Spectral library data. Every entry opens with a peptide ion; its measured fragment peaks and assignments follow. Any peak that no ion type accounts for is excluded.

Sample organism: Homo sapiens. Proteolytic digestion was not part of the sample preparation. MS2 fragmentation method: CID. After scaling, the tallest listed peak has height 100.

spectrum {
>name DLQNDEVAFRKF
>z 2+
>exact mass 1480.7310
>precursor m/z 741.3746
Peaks
285.205   18 [internal RK]; 450.285   20 [y3]; 503.312   21 [internal AFRK]; 586.248   34 [b5]; 597.350   41 [y4];
618.808   56 [y10-17^2]; 668.386   57 [y5]; 683.861   100 [y11^2]; 732.856   92 [p-17^2]; 767.464   33 [y6];
896.497   77 [y7]; 1011.536   20 [y8]
}
Confidence in the match: almost certain

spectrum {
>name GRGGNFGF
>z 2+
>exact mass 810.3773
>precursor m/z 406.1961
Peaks
120.081   12 [immonium F]; 166.086   45 [y1]; 214.131   2 [b2]; 223.108   36 [y2]; 314.654   5 [b7-18^2];
315.143   41 [b7-17^2]; 323.657   23 [b7^2]; 370.176   13 [y3]; 397.190   34 [p-18^2]; 397.685   29 [p-17^2];
442.215   17 [b5]; 589.284   50 [b6]; 598.268   4 [y6]; 629.276   7 [b7-17]; 646.306   100 [b7]
}
Confidence in the match: highly likely